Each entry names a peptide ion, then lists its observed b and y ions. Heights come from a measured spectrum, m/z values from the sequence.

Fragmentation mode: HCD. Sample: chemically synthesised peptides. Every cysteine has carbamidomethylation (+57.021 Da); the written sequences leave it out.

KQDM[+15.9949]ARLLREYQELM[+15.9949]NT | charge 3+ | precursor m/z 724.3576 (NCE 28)
120.066   404 y1
234.108   547 y2
257.161   48 b2
372.188   71 b3
381.144   238 y3
494.228   48 y4
564.819   24 b9(2+)
629.340   95 b10(2+)
710.872   95 b11(2+)
774.901   166 b12(2+)
839.422   809 b13(2+)
895.965   999 b14(2+)
900.443   48 y14(2+)
957.956   190 y15(2+)
969.482   880 b15(2+)
1021.985   190 y16(2+)
1026.504   214 b16(2+)

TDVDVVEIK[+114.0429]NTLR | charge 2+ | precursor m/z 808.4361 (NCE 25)
175.119   100 y1
217.082   150 b2
288.203   40 y2
316.150   130 b3
389.251   110 y3
431.177   400 b4
503.294   220 y4
530.246   450 b5
543.817   30 y8(2+)
593.351   60 y9(2+)
629.314   200 b6
650.865   130 y10(2+)
700.399   160 y11(2+)
745.432   460 y5
757.912   40 y12(2+)
758.357   180 b7
858.516   360 y6
871.441   140 b8
987.558   849 y7
1086.627   999 y8
1113.579   70 b9
1185.695   160 y9
1300.722   240 y10
1328.669   50 b11

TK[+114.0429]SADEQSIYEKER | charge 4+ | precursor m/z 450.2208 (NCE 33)
175.119   200 y1
304.162   100 y2
309.148   70 b5(2+)
344.193   200 b2
362.685   320 y5(2+)
419.227   110 y6(2+)
431.225   130 b3
432.257   280 y3
462.743   320 y7(2+)
502.262   60 b4
526.772   80 y8(2+)
561.299   440 y4
591.293   40 y9(2+)
617.289   200 b5
648.807   100 y10(2+)
724.362   999 y5
727.842   50 y12(2+)
746.332   70 b6
837.446   140 y6
924.479   260 y7
1052.537   30 y8